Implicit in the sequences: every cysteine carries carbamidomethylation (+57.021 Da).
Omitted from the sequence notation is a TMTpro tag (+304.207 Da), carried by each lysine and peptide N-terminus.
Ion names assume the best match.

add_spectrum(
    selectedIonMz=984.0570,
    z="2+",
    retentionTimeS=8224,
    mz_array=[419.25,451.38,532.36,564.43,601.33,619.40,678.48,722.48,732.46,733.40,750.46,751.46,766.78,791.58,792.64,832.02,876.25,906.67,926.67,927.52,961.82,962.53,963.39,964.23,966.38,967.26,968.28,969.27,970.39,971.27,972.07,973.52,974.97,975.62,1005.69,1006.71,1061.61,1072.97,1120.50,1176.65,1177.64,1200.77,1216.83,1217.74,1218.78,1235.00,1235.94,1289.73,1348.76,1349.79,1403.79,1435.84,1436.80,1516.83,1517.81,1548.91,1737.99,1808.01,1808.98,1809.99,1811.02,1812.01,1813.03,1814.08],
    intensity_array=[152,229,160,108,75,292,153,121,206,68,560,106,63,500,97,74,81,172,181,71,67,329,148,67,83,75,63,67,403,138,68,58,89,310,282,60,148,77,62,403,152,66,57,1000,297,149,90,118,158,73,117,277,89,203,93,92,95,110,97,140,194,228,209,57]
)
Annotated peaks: y1 (451.38), y2 (564.43), y3 (678.48), y4 (791.58), y5 (906.67), y6 (1005.69), y8 (1217.74), y9 (1348.76), y10 (1435.84), y11 (1548.91), b1 (419.25), b2 (532.36), b3 (619.40), b4 (750.46), b6 (962.53), b7 (1061.61), b8 (1176.65), b9 (1289.73), b10 (1403.79), b11 (1516.83), y8-17 (1200.77), b3-18 (601.33), b4-18 (732.46), a4 (722.48), precursor-18^2 (974.97), b4 13C (751.46), y4 13C (792.64), b6 13C (963.39), y6 13C (1006.71), b8 13C (1177.64), y8 13C (1218.78), y9 13C (1349.79), y10 13C (1436.80), b11 13C (1517.81)
Best candidate: NISMPDVDLNLK
Conf.: 99%
Modifications: only the fixed ones | Molecular formula: C74[13C]14H149N17[15N]4O26S | Intensity explained: 67% | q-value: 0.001 | Protein's organism: Homo sapiens | Specificity: one end was not made by the enzyme | Residues whose order the peaks leave open: P5-D6

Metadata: Organism of origin: Homo sapiens. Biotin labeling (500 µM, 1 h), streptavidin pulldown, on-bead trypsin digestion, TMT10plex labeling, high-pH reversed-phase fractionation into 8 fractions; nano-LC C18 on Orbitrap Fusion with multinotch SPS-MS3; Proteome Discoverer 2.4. Recorded for this sample: strain: HEK293A; material: cells; extract: streptavidin pulldown of biotinylated proteins; multiplexed conditions: Galphaq(Q209L)-TurboID, Galphaq(wild type)-TurboID, TurboID-CaaX control. Enzymatic digestion was performed using trypsin. Setup: Orbitrap Fusion, CID. Fragments were measured at unit resolution, so match them within 0.5 m/z.